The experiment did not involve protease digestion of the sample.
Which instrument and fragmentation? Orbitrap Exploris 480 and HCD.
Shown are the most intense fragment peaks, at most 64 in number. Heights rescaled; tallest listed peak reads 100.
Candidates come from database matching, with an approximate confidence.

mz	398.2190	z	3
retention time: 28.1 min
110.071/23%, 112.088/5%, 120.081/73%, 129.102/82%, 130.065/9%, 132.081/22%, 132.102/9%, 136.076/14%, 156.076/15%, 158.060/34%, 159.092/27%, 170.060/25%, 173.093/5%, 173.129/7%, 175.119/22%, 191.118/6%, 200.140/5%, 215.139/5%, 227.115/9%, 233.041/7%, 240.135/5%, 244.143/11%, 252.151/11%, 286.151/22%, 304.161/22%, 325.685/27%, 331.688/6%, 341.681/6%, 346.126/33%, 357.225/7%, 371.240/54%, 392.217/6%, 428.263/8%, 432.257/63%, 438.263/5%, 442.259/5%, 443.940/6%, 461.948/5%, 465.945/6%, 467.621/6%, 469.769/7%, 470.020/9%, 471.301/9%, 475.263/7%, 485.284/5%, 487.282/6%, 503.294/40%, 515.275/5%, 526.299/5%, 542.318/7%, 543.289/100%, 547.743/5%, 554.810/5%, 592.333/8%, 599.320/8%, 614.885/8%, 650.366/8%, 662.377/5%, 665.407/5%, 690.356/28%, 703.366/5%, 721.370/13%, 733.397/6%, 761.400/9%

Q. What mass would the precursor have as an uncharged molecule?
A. Result 1191.635 Da; calc: (m/z − 1.00728) × 3.

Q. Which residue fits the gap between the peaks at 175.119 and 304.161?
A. With a residue mass of 129.043, glutamate (E) matches the gap of 129.042.

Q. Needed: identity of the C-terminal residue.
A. Residue: arginine (R).

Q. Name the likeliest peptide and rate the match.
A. SRLADFAKER
Certainty: 0.99
Runners-up: -

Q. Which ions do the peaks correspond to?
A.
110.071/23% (?), 112.088/5% (immonium R-NH3), 120.081/73% (immonium F), 129.102/82% (?), 130.065/9% (?), 132.081/22% (?), 132.102/9% (?), 136.076/14% (?), 156.076/15% (?), 158.060/34% (?), 159.092/27% (?), 170.060/25% (?), 173.093/5% (?), 173.129/7% (?), 175.119/22% (y(1)), 191.118/6% (?), 200.140/5% (int(AK)), 215.139/5% (?), 227.115/9% (b(2)-NH3), 233.041/7% (?), 240.135/5% (?), 244.143/11% (b(2)), 252.151/11% (y(4)++), 286.151/22% (y(2)-H2O), 304.161/22% (y(2)), 325.685/27% (y(5)++), 331.688/6% (?), 341.681/6% (?), 346.126/33% (?), 357.225/7% (b(3)), 371.240/54% (?), 392.217/6% (precursor-H2O+++), 428.263/8% (b(4)), 432.257/63% (y(3)), 438.263/5% (?), 442.259/5% (?), 443.940/6% (?), 461.948/5% (?), 465.945/6% (?), 467.621/6% (?), 469.769/7% (?), 470.020/9% (?), 471.301/9% (?), 475.263/7% (y(8)++), 485.284/5% (y(4)-H2O), 487.282/6% (?), 503.294/40% (y(4)), 515.275/5% (?), 526.299/5% (?), 542.318/7% (?), 543.289/100% (b(5)), 547.743/5% (?), 554.810/5% (?), 592.333/8% (?), 599.320/8% (?), 614.885/8% (?), 650.366/8% (y(5)), 662.377/5% (?), 665.407/5% (?), 690.356/28% (b(6)), 703.366/5% (?), 721.370/13% (?), 733.397/6% (a(7)), 761.400/9% (b(7))

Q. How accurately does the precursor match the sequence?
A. The m/z should be 398.2193 in theory, so the error is -0.7 ppm.

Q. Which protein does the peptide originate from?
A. Adenylosuccinate lyase (ADSL, P30566, Homo sapiens), residues 140 to 149.

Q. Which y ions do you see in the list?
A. y1, y2, y3, y4, y5 and y8.

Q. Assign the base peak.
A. The peak at m/z 543.289 belongs to b(5), i.e. the first 5 residues (SRLAD), charge 1+.